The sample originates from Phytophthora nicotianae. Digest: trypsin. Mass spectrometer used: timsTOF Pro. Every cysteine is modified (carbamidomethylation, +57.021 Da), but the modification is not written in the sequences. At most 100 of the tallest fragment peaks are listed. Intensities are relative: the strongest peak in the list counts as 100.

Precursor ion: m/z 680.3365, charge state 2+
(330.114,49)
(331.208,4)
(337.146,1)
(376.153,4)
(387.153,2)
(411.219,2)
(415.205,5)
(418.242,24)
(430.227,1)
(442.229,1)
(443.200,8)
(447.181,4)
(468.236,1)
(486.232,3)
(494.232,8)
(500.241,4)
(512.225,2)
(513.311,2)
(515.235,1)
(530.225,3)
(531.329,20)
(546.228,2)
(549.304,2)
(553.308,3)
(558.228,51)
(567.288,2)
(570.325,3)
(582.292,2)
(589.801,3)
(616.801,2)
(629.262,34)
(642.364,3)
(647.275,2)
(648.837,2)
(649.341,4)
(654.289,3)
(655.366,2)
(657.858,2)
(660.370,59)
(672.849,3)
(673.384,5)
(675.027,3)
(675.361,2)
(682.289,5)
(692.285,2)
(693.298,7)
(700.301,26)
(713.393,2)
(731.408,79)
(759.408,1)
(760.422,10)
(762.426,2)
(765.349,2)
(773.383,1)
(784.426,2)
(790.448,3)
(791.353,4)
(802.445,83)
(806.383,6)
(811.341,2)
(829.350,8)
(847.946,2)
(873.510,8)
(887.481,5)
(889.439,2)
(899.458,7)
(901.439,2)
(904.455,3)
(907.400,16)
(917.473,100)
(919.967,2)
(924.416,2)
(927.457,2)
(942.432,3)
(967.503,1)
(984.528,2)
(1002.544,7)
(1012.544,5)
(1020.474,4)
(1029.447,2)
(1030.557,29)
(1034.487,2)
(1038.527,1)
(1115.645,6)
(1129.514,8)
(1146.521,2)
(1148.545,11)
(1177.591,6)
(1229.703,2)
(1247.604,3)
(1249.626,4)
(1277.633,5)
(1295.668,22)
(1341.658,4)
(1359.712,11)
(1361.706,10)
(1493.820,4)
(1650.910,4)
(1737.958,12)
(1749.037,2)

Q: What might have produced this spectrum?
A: (pyro)-QAM(ox)LDAAEISGVR [0.99]

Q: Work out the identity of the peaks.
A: 330.114 -> b3; 331.208 -> y3; 376.153 -> int(M(ox)LD); 387.153 -> int(DAAE); 415.205 -> a4; 418.242 -> y4; 443.200 -> b4; 513.311 -> y5-H2O; 531.329 -> y5; 558.228 -> b5; 629.262 -> b6; 642.364 -> y6-H2O; 660.370 -> y6; 682.289 -> b7-H2O; 700.301 -> b7; 713.393 -> y7-H2O; 731.408 -> y7; 765.349 -> b8-CH4SO; 784.426 -> y8-H2O; 802.445 -> y8; 811.341 -> b8-H2O; 829.350 -> b8; 899.458 -> y9-H2O; 917.473 -> y9; 924.416 -> b9-H2O; 942.432 -> b9; 1012.544 -> y10-H2O; 1029.447 -> b10; 1030.557 -> y10; 1177.591 -> y11

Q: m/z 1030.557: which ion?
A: m/z 1030.557 = y10; the last 10 residues (LDAAEISGVR), charge 1+.

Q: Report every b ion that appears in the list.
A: b3, b4, b5, b6, b7, b8, b9 and b10.